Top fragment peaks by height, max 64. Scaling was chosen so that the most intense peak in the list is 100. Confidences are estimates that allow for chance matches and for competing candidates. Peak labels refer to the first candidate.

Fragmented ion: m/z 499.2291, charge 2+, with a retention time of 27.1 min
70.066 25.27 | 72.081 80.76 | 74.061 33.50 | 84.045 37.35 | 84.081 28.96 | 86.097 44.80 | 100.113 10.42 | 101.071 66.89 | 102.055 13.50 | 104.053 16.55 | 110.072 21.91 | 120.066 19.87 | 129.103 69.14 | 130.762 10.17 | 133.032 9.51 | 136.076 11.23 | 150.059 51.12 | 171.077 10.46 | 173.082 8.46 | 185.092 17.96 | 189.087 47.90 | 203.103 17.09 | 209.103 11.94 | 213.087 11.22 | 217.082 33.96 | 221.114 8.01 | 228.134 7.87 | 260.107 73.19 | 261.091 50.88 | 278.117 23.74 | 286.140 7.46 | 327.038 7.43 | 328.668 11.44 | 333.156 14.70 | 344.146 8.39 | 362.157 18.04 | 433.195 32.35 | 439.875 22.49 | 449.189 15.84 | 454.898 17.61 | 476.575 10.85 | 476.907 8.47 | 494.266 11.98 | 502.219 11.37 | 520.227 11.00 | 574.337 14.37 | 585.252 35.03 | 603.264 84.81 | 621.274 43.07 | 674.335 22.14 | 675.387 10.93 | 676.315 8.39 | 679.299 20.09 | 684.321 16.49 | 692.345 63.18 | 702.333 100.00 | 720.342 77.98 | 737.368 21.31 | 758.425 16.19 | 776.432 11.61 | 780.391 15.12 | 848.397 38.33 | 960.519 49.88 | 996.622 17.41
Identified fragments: 150.059 y(1) +M; 278.117 y(2) +Q; 362.157 b(3) +SHH; 433.195 b(4) +A; 520.227 b(5) +S; 621.274 b(6) +T; 720.342 b(7) +V; 848.397 b(8) +Q; 260.107 y(2)-H2O; 261.091 y(2)-NH3; 344.146 b(3)-H2O; 502.219 b(5)-H2O; 603.264 b(6)-H2O; 702.333 b(7)-H2O; 692.345 a(7); 72.081 imm V; 74.061 imm T; 84.045 imm Q-NH3; 101.071 imm Q; 104.053 imm M; 110.072 imm H
Sequence: SHHASTVQM (99%)
Modifications: none; Molecular formula: C40H64N14O14S; Calculated monoisotopic mass: 996.4447 Da; Precursor mass error: -1.1 ppm; Bond coverage: 6 of 8; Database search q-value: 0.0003; Protein's organism: Homo sapiens; Order not fixed by the main ion series: S1-H3

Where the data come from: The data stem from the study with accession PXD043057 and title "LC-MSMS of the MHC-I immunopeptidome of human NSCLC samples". The sample was obtained from Homo sapiens. Sample conditions: material: lung tumor tissue; clinical group: non-small cell lung carcinoma; extract: MHC class I immunoprecipitation (W6/32), eluted peptides. Take into account that no protease digestion was applied to these peptides. Data acquired on orbitrap.